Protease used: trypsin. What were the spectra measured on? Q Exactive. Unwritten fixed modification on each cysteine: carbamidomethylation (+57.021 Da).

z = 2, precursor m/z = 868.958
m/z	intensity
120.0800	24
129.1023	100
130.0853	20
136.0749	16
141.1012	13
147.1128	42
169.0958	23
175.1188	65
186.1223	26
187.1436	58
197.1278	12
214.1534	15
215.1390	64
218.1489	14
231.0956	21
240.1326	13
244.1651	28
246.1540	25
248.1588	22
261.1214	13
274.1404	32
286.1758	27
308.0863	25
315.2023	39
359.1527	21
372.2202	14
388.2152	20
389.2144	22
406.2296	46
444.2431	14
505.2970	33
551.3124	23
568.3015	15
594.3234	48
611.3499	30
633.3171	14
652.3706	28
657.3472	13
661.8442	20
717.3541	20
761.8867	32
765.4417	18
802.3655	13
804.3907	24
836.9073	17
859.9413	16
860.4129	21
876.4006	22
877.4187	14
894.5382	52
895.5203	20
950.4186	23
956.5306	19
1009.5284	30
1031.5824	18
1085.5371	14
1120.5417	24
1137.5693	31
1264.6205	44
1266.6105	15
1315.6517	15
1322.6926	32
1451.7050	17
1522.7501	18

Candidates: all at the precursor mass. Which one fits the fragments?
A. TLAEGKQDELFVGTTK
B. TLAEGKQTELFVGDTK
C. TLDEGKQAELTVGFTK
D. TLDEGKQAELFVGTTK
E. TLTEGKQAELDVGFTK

A = TLAEGKQDELFVGTTK. The counts of b and y ions that match are 15 for A, 10 for B, 10 for C, 11 for D and 6 for E.

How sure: near certain
Peak annotations: 120.0800 [immonium F], 129.1023 [y1-H2O], 130.0853 [y1-NH3], 147.1128 [y1], 187.1436 [a2], 197.1278 [b2-H2O], 215.1390 [b2], 248.1588 [y2], 286.1758 [b3], 388.2152 [y4-H2O], 406.2296 [y4], 505.2970 [y5], 652.3706 [y6], 657.3472 [b12-H2O(2+)], 661.8442 [y12(2+)], 717.3541 [y13-H2O(2+)], 761.8867 [y14(2+)], 765.4417 [y7], 859.9413 [p-H2O(2+)], 1009.5284 [y9], 1085.5371 [b10], 1120.5417 [y10-NH3], 1137.5693 [y10], 1322.6926 [y12], 1522.7501 [y14]